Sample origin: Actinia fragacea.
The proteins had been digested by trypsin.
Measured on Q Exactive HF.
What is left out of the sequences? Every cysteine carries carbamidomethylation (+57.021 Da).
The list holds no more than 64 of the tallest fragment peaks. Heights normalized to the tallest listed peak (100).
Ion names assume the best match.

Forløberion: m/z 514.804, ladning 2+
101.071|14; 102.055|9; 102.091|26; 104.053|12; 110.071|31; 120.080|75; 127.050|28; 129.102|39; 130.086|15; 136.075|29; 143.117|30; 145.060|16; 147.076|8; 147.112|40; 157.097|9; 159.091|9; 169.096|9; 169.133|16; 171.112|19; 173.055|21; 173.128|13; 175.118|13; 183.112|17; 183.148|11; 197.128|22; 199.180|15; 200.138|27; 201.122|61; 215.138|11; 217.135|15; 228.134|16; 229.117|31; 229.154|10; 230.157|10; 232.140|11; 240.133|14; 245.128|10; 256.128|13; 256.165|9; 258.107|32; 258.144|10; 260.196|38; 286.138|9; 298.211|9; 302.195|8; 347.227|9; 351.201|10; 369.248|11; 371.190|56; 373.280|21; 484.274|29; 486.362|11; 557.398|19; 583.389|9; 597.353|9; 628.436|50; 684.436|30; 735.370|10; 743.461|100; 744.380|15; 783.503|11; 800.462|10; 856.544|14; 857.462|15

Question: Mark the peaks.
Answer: y1 +K at 147.112 | y2 +L at 260.196 | y3 +I at 373.280 | y4 +L at 486.362 | y5 +A at 557.398 | y6 +A at 628.436 | y7 +D at 743.461 | y8 +I at 856.544 | b2 +GD at 173.055 | b3 +I at 286.138 | y1-H2O at 129.102 | y1-NH3 at 130.086 | a2 at 145.060 | a3 at 258.144 | internal AAL at 256.165 | internal DAA at 258.107 | internal ALI at 298.211 | internal AALI at 369.248 | internal IDAA at 371.190

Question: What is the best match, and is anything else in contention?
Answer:
  GDIDAALILK, 0.99

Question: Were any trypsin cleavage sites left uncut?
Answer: Zero missed sites.

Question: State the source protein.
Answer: Leucine-rich PPR motif-containing protein, mitochondrial-like (LOC116300072, A0A6P8IET1, Actinia tenebrosa), residues 360 to 369.

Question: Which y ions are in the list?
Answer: y1, y2, y3, y4, y5, y6, y7 and y8.